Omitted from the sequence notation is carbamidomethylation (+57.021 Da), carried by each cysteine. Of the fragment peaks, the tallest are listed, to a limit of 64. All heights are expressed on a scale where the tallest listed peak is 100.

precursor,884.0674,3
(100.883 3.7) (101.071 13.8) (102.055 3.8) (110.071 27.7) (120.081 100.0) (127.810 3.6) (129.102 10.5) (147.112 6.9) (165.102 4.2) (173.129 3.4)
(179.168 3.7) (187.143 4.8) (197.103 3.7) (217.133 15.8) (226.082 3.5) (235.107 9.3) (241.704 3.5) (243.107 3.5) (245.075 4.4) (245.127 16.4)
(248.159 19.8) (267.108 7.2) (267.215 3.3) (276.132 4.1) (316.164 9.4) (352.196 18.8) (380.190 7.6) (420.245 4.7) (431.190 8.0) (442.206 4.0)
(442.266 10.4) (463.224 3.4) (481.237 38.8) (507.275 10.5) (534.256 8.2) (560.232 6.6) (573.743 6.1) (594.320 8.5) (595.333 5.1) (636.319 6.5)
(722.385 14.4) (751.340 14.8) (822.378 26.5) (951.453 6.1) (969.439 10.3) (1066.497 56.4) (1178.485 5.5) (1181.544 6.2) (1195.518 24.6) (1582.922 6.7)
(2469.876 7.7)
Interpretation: TIHELQNDEDFQNPFADESTATK, 99%
Elemental formula: C113H168N30O44
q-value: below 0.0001
Order taken from the database: T1-H3, N7-D8, E9-D10, F11-N13, T20-A21
Peak annotations: y1 +K at 147.11, y2 +T at 248.16, y4 +TA at 420.25, y5 +S at 507.28, y6 +E at 636.32, y7 +D at 751.34, y8 +A at 822.38, y9 +F at 969.44, y10 +P at 1066.50, b3 +TIH at 352.20, b4 +E at 481.24, b5 +L at 594.32, b6 +Q at 722.39, b8 +ND at 951.45, b10 +ED at 1195.52, y1-H2O at 129.10, b4-H2O at 463.22, b10-NH3 at 1178.49, a2 at 187.14, PF-CO internal at 217.13, QN internal at 243.11, DE internal at 245.08, PF internal at 245.13, HE internal at 267.11, FQ internal at 276.13, PFA internal at 316.16, IHE internal at 380.19, PFAD internal at 431.19, PFADE internal at 560.23, imm. Q at 101.07, imm. E at 102.06, imm. H at 110.07, imm. F at 120.08

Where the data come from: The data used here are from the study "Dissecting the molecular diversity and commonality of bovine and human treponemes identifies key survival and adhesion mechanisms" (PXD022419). Protease: trypsin. Instrument: Q Exactive.